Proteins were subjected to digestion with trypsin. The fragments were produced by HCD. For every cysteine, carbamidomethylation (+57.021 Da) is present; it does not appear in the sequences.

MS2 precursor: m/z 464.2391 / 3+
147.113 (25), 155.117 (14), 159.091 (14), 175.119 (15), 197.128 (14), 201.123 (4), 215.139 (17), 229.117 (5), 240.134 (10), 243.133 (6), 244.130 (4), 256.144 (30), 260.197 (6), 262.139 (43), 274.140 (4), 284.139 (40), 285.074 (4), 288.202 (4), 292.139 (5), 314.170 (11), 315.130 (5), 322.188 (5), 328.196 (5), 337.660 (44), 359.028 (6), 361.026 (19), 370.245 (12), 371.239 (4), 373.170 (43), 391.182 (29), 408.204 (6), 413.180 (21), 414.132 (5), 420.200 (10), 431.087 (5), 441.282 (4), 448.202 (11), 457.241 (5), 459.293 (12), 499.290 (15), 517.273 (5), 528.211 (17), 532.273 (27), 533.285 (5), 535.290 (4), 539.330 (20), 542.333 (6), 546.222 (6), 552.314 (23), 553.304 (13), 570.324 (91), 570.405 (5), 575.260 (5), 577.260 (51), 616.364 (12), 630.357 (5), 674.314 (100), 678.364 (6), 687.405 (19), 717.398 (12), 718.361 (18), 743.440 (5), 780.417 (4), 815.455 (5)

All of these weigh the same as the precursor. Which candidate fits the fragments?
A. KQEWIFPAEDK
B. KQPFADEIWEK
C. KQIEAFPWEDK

The peptide is KQIEAFPWEDK (C).

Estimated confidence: almost certain
Peak assignments: 147.113 -> y1, 159.091 -> imm. W, 215.139 -> internal IE-CO, 240.134 -> b2-NH3, 243.133 -> internal IE, 244.130 -> y2-H2O, 256.144 -> internal PW-CO, 262.139 -> y2, 284.139 -> internal PW, 314.170 -> internal IEA, 337.660 -> y5^2+, 370.245 -> b3, 373.170 -> y3-H2O, 391.182 -> y3, 413.180 -> internal PWE, 499.290 -> b4, 528.211 -> internal PWED, 542.333 -> a5, 552.314 -> b5-H2O, 553.304 -> b5-NH3, 570.324 -> b5, 577.260 -> y4, 674.314 -> y5, 717.398 -> b6